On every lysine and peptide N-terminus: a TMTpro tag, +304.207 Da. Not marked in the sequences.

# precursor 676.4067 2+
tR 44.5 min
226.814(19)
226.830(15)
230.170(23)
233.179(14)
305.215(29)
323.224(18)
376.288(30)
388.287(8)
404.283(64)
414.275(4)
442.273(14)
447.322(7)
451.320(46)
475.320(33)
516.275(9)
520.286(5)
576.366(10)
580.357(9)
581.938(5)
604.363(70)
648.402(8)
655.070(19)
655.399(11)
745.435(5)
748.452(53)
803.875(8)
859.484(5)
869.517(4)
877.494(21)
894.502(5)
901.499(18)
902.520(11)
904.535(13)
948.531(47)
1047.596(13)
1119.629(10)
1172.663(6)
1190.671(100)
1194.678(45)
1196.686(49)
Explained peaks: 305.215 intact tag | 376.288 a1 | 404.283 b1 | 447.322 a2 | 451.320 y1 | 475.320 b2 | 576.366 a3 | 580.357 y2 | 604.363 b3 | 748.452 y4 | 859.484 y5-18 | 877.494 y5 | 901.499 b6 | 948.531 y6
ID: VAEAPEK (0.95)
Formula: C48[13C]14H104N10[15N]4O18; Calculated monoisotopic mass: 1350.8004 Da; Precursor mass error: -1.2 ppm; Share of listed intensity explained: 50%; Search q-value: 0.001; Neutral mass: 1350.799 Da; Stretches of unproven order: A4-P5

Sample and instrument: Protease: trypsin. The instrument in this experiment was Orbitrap Fusion Lumos.